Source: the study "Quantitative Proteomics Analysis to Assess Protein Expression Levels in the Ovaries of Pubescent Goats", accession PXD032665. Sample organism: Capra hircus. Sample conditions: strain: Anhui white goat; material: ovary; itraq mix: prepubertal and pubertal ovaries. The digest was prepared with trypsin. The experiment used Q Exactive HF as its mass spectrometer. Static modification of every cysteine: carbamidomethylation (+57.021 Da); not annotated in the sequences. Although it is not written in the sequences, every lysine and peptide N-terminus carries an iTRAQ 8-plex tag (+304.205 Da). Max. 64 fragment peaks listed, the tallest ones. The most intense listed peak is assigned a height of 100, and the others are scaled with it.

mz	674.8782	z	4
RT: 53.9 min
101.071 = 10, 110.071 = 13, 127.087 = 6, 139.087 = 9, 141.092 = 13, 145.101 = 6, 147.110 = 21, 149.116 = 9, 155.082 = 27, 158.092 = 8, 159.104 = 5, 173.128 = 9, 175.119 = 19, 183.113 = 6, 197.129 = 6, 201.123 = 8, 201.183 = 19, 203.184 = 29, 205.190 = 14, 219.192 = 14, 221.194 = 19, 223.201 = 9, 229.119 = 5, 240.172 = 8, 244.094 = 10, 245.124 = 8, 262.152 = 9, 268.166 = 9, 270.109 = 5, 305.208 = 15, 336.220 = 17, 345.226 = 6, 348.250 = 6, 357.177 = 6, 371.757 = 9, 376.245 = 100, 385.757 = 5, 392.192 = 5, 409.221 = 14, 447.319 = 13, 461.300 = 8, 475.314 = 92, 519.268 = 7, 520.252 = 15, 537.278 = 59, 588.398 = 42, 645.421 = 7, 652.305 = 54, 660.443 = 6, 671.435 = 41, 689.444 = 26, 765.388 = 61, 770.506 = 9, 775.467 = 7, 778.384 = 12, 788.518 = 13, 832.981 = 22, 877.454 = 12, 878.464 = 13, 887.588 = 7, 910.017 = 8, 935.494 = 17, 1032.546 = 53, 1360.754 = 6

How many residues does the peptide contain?
The peptide is 19 residues long.

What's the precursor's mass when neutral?
2695.484 Da, found by subtracting 1.00728 from the m/z and multiplying the difference by 4.

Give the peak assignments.
mz,ion
175.119,y1 +R
262.152,y2 +S
409.221,y3 +F
537.278,y4 +Q
652.305,y5 +D
765.388,y6 +L
878.464,y7 +I
935.494,y8 +G
1032.546,y9 +P
376.245,b1 +A
475.314,b2 +V
588.398,b3 +L
689.444,b4 +T
788.518,b5 +V
887.588,b6 +V
660.443,b7^2 +K
775.467,b9^2 +DD
832.981,b10^2 +D
910.017,b12^2 +PG
158.092,y1-NH3
245.124,y2-NH3
392.192,y3-NH3
519.268,y4-H2O
520.252,y4-NH3
671.435,b4-H2O
770.506,b5-H2O
348.250,a1
447.319,a2
127.087,int PG-CO
155.082,int PG
173.128,int TV-CO
183.113,int TV-H2O
201.123,int TV
229.119,int LD
244.094,int DQ
268.166,int PGI
270.109,int DPG
357.177,int LDQ
778.384,int KDDD
101.071,Q immonium

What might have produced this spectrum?
AVLTVVKDDDPGILDQFSR, 0.99